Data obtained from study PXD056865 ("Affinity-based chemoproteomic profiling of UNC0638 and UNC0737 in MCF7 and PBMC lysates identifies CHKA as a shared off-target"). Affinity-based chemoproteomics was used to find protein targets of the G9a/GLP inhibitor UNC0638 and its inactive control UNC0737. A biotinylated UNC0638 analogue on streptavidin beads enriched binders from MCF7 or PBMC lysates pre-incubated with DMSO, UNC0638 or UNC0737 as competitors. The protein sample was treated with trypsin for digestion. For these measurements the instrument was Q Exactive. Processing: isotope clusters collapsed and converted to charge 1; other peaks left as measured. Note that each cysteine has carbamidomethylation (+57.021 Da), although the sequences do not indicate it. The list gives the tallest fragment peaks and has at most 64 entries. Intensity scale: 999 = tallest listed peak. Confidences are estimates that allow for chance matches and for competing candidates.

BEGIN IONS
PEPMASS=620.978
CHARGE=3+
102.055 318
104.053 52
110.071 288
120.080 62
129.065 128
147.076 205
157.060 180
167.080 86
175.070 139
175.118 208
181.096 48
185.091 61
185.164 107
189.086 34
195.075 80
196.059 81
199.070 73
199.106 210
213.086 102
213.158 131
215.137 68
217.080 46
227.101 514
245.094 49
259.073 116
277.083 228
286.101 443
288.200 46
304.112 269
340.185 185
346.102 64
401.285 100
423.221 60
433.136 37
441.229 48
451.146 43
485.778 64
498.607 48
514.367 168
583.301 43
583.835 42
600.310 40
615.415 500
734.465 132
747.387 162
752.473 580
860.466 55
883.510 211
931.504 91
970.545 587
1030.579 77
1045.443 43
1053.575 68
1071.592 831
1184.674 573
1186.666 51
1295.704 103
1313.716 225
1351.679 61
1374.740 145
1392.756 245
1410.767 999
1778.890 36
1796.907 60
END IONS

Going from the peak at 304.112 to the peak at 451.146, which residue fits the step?
The interval measures 147.034 and matches methionine (M) with oxidation, residue mass 147.035.

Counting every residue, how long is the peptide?
Peptide length = 16 residues.

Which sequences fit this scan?
1) SSEM(ox)PELTSMHTLLLR (prob. 0.99)

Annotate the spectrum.
102.06 [imm(E)], 104.05 [imm(M)], 110.07 [imm(H)], 147.08 [a2], 157.06 [b2-H2O], 175.07 [b2], 175.12 [y1], 189.09 [internal TS], 199.07 [internal SE-H2O], 199.11 [internal PE-CO], 215.14 [internal LT], 217.08 [internal SE], 227.10 [internal PE], 245.09 [internal M(ox)P], 259.07 [internal EM(ox)-H2O], 277.08 [internal EM(ox)], 286.10 [b3-H2O], 288.20 [y2], 304.11 [b3], 340.19 [internal PEL], 401.29 [y3], 433.14 [b4-H2O], 441.23 [internal PELT], 451.15 [b4], 485.78 [y8²⁺], 514.37 [y4], 583.84 [y10-H2O²⁺], 615.42 [y5], 734.47 [y6-H2O], 752.47 [y6], 883.51 [y7], 970.55 [y8], 1045.44 [b10-CH4SO], 1053.58 [y9-H2O], 1071.59 [y9], 1184.67 [y10], 1295.70 [y11-H2O], 1313.72 [y11], 1392.76 [y12-H2O], 1410.77 [y12]

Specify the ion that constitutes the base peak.
m/z 1410.767 is y12: the last 12 residues (PELTSMHTLLLR), charge 1+.

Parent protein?
Myeloperoxidase (MPO, P05164), residues 406 to 421.

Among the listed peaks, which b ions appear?
b2, b3 and b4.